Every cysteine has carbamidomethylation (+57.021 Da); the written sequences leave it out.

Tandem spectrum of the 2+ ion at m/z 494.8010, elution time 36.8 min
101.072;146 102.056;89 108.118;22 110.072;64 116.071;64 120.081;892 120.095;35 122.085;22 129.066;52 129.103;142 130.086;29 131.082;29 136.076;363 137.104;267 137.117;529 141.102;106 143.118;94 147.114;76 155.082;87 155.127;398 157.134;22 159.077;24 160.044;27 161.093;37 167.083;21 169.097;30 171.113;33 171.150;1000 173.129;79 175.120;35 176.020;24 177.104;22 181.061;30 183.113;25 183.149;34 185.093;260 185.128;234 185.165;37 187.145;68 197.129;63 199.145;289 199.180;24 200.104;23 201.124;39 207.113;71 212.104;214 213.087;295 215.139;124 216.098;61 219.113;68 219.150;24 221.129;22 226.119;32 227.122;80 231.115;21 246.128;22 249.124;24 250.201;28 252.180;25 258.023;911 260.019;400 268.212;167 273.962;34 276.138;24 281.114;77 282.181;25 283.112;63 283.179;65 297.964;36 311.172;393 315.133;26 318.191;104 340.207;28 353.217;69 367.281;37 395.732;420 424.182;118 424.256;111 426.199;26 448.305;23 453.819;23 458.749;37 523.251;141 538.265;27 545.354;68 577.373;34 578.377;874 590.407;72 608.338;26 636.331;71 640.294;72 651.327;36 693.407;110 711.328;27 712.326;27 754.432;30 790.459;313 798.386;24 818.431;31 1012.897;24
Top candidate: VVPDPNVIK[+8.0142] (99%)
Calculated mass: 987.5844 Da
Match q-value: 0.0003
Observed mass: 987.587 Da
Residues the ladder does not order: P5-N6
Fragment ions:
155.127  y1
268.212  y2
367.281  y3
578.377  y5
693.407  y6
790.459  y7
395.732  y7++
199.145  b2
137.117  y1-H2O
250.201  y2-H2O
171.150  a2
311.172  PNV internal
424.182  PDPN internal
424.256  PNVI internal
426.199  DPNV internal
523.251  PDPNV internal

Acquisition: SILAC-labeled Huh7.5 cells, biotin labeling, streptavidin pull-down of mixed light/heavy lysates, SDS-PAGE and in-gel trypsin digestion; nanoAcquity C18 60 min gradient, Q Exactive DDA top15 HCD. Conditions of this sample: organism: Homo sapiens; hepatitis C virus; strain: Huh7.5; material: cell lysate streptavidin pull-down; extract: biotinylated proteins, streptavidin enrichment, in-gel trypsin digest. Protein digestion was performed with trypsin. Recorded with HCD fragmentation (instrument: Q Exactive).